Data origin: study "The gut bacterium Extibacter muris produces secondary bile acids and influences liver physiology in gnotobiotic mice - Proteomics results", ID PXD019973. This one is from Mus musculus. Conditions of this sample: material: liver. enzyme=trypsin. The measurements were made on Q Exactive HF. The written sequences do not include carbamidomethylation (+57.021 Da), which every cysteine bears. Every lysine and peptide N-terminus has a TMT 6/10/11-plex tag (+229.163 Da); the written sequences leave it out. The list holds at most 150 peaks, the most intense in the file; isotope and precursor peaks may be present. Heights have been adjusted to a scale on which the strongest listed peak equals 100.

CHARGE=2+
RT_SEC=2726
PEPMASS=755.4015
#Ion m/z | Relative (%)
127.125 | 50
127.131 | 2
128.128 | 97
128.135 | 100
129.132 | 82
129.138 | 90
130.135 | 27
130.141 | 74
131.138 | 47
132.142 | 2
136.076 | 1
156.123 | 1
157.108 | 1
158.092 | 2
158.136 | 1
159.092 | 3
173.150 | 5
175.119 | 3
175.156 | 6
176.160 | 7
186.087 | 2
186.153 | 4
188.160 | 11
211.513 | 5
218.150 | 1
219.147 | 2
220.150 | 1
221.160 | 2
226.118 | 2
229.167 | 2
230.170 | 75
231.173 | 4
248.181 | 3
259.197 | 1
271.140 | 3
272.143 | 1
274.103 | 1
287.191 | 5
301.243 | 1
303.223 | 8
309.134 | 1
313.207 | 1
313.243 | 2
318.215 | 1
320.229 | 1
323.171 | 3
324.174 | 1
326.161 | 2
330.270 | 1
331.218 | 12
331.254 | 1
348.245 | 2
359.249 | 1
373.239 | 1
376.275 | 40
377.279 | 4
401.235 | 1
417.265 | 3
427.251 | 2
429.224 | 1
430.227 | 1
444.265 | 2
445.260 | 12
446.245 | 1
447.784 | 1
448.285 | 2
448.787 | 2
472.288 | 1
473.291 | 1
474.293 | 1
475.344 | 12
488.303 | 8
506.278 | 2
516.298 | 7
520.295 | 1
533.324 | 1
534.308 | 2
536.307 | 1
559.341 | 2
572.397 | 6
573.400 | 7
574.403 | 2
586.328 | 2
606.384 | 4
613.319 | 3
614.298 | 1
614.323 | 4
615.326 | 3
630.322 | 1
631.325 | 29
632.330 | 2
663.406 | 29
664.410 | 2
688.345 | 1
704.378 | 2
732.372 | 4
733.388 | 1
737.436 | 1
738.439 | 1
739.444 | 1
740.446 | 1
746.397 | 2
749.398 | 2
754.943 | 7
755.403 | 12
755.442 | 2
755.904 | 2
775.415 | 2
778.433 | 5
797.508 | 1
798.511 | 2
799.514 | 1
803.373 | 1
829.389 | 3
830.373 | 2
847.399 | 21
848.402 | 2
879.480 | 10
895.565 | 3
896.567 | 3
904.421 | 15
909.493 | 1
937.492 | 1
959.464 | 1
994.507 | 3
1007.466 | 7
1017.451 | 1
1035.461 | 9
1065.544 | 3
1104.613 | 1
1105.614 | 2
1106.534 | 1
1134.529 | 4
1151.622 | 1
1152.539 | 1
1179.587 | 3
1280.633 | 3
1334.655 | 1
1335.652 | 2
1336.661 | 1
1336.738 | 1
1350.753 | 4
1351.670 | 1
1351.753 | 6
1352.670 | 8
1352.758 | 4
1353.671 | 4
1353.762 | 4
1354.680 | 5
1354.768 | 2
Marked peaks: y1 = 376.275, y2 = 475.344, y3 = 606.384, y4 = 663.406, y5 = 778.433, y6 = 879.480, y7 = 994.507, y8 = 1065.544, y9 = 1179.587, b1 = 331.218, b2 = 445.260, b3 = 516.298, b4 = 631.325, b5 = 732.372, b6 = 847.399, b7 = 904.421, b8 = 1035.461, b9 = 1134.529, y1-NH3 = 359.249, b2-H2O = 427.251, b4-H2O = 613.319, b4-NH3 = 614.298, b6-H2O = 829.389, b6-NH3 = 830.373, b8-H2O = 1017.451, a1 = 303.223, a2 = 417.265, a3 = 488.303, a5 = 704.378, a8 = 1007.466, a9 = 1106.534, prec-H2O^2+ = 746.397, prec^2+ = 755.403, int(NA-CO) = 158.092, int(NA) = 186.087, int(TDG) = 274.103, whole tag = 230.170, tag reporter = 127.125, tag reporter = 127.131, tag reporter = 128.128, tag reporter = 128.135, tag reporter = 129.132, tag reporter = 129.138, tag reporter = 130.135, tag reporter = 130.141, tag reporter = 131.138, tag reporter isotope = 132.142, whole tag isotope = 231.173, y1 isotope = 377.279, b4 isotope = 632.330, y4 isotope = 664.410, prec^2+ isotope = 755.904, b6 isotope = 848.402
Putative peptide: TNADTDGMVK (confidence 99%)
Modifications: only the fixed ones
Precursor mass error: -1.7 ppm
Intensity explained: 81%
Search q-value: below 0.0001
Source protein: Dihydrolipoyl dehydrogenase, mitochondrial (Dld, O08749)
Residues: 431-440
Precursor neutral mass: 1508.788 Da
Order taken from the database: none